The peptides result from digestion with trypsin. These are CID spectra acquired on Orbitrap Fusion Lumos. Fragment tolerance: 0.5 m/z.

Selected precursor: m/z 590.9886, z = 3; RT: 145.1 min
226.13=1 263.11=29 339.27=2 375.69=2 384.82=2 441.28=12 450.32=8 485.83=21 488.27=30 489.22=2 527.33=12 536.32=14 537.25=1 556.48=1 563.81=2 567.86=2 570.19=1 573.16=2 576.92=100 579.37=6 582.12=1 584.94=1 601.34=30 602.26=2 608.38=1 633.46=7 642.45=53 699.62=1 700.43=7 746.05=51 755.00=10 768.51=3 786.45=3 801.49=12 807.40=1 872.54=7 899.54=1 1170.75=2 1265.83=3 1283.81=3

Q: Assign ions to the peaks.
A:
y2 263.11
y4 488.27
y5 601.34
y6 700.43
y7 801.49
y8 872.54
b3 527.33
b6 786.45
b7 899.54
b7++ 450.32
b8++ 485.83
b9++ 536.32
b10 1170.75
b11 1283.81
b11++ 642.45
b13++ 755.00
b6-H2O 768.51
b7-H2O++ 441.28
b10-H2O++ 576.92
b11-H2O 1265.83
b11-H2O++ 633.46
b13-H2O++ 746.05
y4 iso1 489.22
y5 iso1 602.26

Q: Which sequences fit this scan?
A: (tmt)-EAPATSIATVLPQPM(ox), probability 0.99

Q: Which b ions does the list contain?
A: b3, b6, b7, b8, b9, b10, b11 and b13.